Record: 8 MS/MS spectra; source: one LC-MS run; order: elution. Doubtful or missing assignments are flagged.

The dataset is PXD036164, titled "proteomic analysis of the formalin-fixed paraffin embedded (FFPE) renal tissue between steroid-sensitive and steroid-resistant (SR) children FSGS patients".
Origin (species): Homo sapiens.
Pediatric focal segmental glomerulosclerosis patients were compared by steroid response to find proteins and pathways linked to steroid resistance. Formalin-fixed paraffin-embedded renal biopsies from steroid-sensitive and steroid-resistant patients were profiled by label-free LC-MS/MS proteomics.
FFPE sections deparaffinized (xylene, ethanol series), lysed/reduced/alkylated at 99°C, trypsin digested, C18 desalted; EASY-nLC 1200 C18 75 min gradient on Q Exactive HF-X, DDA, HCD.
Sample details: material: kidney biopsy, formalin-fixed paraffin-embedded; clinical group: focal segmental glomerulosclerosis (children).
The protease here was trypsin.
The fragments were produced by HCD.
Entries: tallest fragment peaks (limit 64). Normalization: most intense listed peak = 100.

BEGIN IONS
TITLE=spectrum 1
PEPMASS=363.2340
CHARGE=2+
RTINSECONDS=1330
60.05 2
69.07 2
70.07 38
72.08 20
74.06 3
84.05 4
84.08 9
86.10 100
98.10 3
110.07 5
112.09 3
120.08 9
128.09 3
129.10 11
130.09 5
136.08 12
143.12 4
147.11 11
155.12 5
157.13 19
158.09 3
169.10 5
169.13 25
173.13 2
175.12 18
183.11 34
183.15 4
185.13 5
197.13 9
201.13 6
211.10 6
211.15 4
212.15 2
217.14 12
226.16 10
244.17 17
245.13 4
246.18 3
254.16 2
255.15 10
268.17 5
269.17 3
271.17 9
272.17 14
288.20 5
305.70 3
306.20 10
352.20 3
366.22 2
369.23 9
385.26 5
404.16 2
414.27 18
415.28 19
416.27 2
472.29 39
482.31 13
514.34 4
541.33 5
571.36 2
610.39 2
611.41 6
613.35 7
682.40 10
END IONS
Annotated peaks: no assignments
Rank 1: unknown

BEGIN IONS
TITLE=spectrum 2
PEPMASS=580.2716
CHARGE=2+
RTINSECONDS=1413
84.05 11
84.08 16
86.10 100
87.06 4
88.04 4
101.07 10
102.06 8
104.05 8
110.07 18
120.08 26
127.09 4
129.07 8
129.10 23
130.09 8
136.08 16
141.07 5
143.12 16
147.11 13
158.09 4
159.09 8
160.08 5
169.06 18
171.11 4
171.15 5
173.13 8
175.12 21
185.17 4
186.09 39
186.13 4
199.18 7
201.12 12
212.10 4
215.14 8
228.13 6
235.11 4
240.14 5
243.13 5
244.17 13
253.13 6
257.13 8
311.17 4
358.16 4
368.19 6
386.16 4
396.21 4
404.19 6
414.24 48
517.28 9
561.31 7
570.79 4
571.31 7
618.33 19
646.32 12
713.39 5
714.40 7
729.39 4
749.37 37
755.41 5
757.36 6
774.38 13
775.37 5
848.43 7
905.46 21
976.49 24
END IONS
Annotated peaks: no assignments
Rank 1: no confident match

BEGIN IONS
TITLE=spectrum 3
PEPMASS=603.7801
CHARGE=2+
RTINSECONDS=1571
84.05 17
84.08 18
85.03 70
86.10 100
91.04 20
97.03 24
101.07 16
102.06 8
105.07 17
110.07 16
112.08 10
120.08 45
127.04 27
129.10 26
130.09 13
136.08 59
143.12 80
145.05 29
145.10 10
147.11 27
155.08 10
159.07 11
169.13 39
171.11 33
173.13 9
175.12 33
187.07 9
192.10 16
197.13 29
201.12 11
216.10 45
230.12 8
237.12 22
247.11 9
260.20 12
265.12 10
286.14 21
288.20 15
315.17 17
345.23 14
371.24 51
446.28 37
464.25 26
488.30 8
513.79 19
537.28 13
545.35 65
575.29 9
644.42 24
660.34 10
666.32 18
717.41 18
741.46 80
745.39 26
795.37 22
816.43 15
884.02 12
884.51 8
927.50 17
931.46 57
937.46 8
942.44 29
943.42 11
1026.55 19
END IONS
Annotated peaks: 136.08 (immonium Y), 120.08 (immonium F), 175.12 (y1), 942.44 (y7), 795.37 (y6), 237.12 (a2), 666.32 (y5), 84.05 (immonium E-18), 101.07 (immonium Q), 537.28 (y4), 265.12 (b2), 247.11 (b2-18), 102.06 (immonium E)
Rank 1: YTFEEFSQR
Probability: 99%
Chemical formula: C55H75N13O18
Precursor mass error: +8.6 ppm
Cleavages seen: 5 of 8
Protein's organism: Homo sapiens
Residues whose order the peaks leave open: Y1-T2, F6-Q8

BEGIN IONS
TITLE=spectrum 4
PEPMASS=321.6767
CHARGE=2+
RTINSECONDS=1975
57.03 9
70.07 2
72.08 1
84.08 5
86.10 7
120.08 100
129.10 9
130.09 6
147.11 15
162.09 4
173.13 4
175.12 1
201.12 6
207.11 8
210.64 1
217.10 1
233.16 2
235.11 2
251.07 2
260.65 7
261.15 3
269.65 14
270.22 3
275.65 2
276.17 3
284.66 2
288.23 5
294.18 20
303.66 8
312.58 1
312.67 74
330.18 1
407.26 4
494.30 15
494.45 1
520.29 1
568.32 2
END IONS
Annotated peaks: no assignments
Rank 1: unidentified

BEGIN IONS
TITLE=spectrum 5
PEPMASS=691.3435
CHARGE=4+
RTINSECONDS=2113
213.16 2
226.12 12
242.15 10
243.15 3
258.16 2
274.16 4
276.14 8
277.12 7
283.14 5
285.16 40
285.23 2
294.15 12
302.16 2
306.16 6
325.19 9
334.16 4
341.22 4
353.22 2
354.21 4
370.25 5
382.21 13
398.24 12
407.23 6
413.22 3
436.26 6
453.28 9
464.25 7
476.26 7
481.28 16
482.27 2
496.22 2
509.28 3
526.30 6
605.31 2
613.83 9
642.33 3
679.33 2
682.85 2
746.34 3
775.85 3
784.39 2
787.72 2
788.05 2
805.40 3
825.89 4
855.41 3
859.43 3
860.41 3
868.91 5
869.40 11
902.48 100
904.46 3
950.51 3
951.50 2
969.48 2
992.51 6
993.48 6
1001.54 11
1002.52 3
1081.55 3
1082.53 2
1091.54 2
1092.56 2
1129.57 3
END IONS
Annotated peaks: no assignments
Rank 1: not identified
Several fragments fit a peptide of similar m/z: VGPQVPLSEPGFR (2+, m/z 691.88): 382.21 (b4), 476.26 (y4), 481.28 (b5), 902.48 (y8), 1001.54 (y9)

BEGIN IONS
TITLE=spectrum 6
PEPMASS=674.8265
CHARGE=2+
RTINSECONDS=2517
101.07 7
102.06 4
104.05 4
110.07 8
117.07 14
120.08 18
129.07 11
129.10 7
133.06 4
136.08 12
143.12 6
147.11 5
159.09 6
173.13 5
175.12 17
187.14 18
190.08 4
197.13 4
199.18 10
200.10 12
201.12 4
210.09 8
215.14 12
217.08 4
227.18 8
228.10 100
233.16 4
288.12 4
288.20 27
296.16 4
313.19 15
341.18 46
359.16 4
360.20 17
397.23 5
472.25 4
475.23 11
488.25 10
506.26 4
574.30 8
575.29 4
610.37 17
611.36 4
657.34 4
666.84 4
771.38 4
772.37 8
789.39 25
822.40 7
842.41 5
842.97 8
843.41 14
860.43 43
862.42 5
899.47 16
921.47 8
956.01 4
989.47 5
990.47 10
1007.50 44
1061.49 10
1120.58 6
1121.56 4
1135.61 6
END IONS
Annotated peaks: no assignments
Rank 1: unknown

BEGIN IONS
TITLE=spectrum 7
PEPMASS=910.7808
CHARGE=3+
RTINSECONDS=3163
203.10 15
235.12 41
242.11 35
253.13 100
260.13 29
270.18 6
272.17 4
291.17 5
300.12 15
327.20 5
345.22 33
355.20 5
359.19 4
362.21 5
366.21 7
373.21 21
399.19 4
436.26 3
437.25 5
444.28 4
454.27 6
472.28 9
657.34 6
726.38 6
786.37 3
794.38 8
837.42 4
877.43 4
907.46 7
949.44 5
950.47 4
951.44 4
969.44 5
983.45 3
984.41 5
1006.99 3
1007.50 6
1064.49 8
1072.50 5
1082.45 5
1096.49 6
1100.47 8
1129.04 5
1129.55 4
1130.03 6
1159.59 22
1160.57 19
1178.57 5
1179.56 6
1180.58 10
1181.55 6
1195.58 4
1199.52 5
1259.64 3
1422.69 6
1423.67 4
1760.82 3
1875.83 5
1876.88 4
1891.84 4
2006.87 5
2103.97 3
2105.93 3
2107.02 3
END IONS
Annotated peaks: no assignments
Rank 1: no reliable match

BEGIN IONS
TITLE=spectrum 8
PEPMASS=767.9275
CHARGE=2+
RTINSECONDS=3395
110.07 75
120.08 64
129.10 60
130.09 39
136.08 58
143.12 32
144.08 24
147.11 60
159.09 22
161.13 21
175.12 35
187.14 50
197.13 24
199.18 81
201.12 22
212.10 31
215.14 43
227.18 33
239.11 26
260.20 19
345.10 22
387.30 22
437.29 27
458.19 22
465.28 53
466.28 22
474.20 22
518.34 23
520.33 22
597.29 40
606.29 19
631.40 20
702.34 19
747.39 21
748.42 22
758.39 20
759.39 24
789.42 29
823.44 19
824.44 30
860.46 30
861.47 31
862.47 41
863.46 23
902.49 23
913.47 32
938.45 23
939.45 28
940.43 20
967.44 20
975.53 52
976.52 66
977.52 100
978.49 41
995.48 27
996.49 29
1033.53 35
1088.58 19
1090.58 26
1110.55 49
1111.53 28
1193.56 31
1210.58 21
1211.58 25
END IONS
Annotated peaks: 147.11 (y1), 129.10 (y1-18), 187.14 (a2), 215.14 (b2), 130.09 (y1-17), 1033.53 (y8), 789.42 (y6), 197.13 (b2-18), 759.39 (prec-17^2+), 159.09 (immonium W)
Rank 1: LTSTVMLWLQTNK
Probability: 35%